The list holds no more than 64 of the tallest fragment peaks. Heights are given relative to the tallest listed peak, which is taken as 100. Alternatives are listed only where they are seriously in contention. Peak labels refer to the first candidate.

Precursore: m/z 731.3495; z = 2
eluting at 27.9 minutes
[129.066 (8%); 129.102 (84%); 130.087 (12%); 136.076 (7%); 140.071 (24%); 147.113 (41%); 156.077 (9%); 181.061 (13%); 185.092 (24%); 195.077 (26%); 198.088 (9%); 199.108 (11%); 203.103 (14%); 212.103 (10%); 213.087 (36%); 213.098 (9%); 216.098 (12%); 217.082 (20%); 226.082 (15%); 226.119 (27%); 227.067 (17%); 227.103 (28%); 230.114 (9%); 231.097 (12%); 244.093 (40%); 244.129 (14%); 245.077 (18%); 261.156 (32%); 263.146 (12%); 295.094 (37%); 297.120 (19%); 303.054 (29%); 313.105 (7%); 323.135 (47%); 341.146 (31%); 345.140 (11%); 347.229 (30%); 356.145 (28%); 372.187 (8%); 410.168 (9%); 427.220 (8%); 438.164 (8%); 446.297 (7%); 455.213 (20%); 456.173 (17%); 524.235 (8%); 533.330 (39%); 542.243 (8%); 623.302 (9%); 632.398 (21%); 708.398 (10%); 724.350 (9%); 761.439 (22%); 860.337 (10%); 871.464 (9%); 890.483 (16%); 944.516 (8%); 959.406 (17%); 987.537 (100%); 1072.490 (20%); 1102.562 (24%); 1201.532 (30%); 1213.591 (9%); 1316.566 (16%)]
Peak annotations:
129.102	y1-H2O
130.087	y1-NH3
147.113	y1
217.082	a2
227.067	b2-H2O
244.129	y2-NH3
245.077	b2
261.156	y2
372.187	y3-H2O
860.337	b8
944.516	y8
959.406	b9
1072.490	b10
1201.532	b11
Match: DEGTDARDVLENK, 0.98
Chemical formula: C58H96N18O26; Theoretical neutral mass: 1460.6743 Da; Intensity explained: 26%; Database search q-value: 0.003; Termini: one end was not made by the enzyme; Order not fixed by the main ion series: D1-E2, G3-D5, A6-D8

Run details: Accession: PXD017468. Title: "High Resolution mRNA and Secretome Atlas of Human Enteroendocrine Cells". Organism of origin: Homo sapiens. Conditions of this sample: material: organoid conditioned medium; treatment: forskolin; dose: 10 µM; time: 24 h secretion after 5 days differentiation; extract: 10 kDa filtrate, endogenous peptides. The proteins underwent trypsin digestion. Peptides were fragmented with HCD and the spectra were recorded on Q Exactive HF.